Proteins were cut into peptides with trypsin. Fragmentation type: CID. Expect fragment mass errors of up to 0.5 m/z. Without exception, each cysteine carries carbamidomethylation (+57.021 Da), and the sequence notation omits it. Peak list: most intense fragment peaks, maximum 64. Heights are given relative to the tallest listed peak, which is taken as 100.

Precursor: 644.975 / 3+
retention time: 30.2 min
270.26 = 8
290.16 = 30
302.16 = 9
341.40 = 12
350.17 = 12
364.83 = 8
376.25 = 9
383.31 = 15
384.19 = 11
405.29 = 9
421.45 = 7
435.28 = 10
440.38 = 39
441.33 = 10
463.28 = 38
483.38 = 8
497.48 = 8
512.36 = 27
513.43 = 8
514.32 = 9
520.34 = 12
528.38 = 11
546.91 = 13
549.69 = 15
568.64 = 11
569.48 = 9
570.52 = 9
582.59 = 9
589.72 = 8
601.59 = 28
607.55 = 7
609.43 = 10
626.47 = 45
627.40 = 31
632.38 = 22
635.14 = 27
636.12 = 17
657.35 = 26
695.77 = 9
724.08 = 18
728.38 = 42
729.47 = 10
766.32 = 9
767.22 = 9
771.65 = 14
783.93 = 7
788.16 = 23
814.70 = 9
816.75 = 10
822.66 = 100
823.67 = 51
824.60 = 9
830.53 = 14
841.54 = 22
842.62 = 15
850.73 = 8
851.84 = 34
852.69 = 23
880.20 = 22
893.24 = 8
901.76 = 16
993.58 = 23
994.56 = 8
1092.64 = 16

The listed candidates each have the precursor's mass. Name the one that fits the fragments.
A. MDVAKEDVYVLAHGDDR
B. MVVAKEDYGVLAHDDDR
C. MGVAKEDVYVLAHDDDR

(C)

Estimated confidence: 0.99
Ion assignments: 270.26: b_3-H2O, 290.16: y_2, 364.83: y_6++, 405.29: y_3, 421.45: y_7++, 497.48: b_9++, 520.34: y_4, 546.91: b_10++, 549.69: y_14+++, 657.35: y_5, 724.08: y_12++, 728.38: y_6, 729.47: y_6 M+1, 788.16: y_13++, 822.66: b_15++, 830.53: b_8, 841.54: y_7, 880.20: b_16++, 901.76: y_16++, 993.58: b_9, 994.56: b_9 M+1, 1092.64: b_10